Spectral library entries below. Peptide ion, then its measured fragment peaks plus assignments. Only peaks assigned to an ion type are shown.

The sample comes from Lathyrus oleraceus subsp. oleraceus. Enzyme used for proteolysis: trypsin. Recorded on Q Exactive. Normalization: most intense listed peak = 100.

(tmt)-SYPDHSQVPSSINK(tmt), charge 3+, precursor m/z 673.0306
110.072	46	immonium H
157.097	3	int(PS-CO)
185.092	2	int(PS)
216.098	4	int(SQ)
225.098	6	int(HS)
230.170	52	tag ion
254.113	5	int(PSS-H2O)
272.124	3	int(PSS)
289.207	3	a1
317.202	10	b1
350.146	3	int(PDH)
376.275	13	y1
452.270	5	a2
462.255	2	b2-H2O
473.293	3	y2-NH3
480.266	22	b2
490.319	23	y2
603.401	7	y3
690.433	11	y4
692.345	100	b4
777.466	12	y5
801.409	18	a5
811.390	6	b5-H2O
829.404	52	b5
856.507	2	y6-H2O
874.519	41	y6
888.443	12	a6
898.427	52	b6-H2O
916.436	33	b6
973.594	2	y7
1016.501	3	a7
1026.484	21	b7-H2O
1044.496	11	b7
Confidence: firm, 99%

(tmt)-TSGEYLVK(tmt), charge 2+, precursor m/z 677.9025
136.076	22	immonium Y
230.170	100	tag ion
274.103	4	int(SGE)
303.223	12	a1
331.217	13	b1
350.134	4	int(GEY)
376.276	41	y1
390.254	4	a2
418.250	8	b2
475.273	9	b3
475.345	24	y2
576.319	18	a4
588.429	18	y3
604.313	53	b4
739.379	21	a5
749.369	3	b5-H2O
751.490	9	y4
767.377	52	b5
852.465	8	a6
880.460	41	b6
961.511	3	b7-H2O
979.536	17	b7
1024.583	6	y7
1354.798	65	precursor
Confidence: firm, 99%

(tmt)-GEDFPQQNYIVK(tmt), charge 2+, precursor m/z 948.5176
136.076	4	immonium Y
198.123	2	int(PQ-CO)
226.118	8	int(PQ)
230.170	35	tag ion
243.108	3	int(QN)
259.197	4	a1
278.113	2	int(NY)
287.191	5	b1
354.177	7	int(PQQ)
376.275	32	y1
388.239	9	a2
406.171	3	int(QNY)
416.234	13	b2
468.220	5	int(PQQN)
475.344	20	y2
513.251	2	b3-H2O
531.261	100	b3
588.429	9	y3
631.283	5	int(PQQNY)
650.334	11	a4
678.329	34	b4
751.490	6	y4
775.382	4	b5
865.532	4	y5
875.448	4	a6
903.440	10	b6
976.561	2	y6-NH3
993.592	4	y6
1003.506	2	a7
1031.500	6	b7
1117.546	2	a8
1128.519	1	b8-NH3
1145.545	6	b8
1218.704	7	y8
1280.612	3	a9
1291.579	2	b9-NH3
1308.608	6	b9
1365.780	2	y9
1896.025	5	precursor
Confidence: firm, 99%

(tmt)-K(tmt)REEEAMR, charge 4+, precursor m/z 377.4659
112.087	19	immonium R-NH3
158.092	32	y1-NH3
175.119	95	y1
230.170	54	tag ion
248.515	8	b2+++
289.133	26	y2-NH3
306.159	44	y2
488.229	18	y4-H2O
506.239	30	y4
559.433	32	a1
587.427	26	b1
617.270	8	y5-H2O
635.282	19	y5
726.501	45	b2-NH3
746.315	8	y6-H2O
764.323	23	y6
844.576	27	a3
855.545	50	b3-NH3
872.572	8	b3
973.618	41	a4
984.588	29	b4-NH3
1001.617	43	b4
1102.662	73	a5
1113.627	13	b5-NH3
1130.658	72	b5
1173.699	29	a6
1201.694	18	b6
1506.843	100	precursor
Confidence: firm, 99%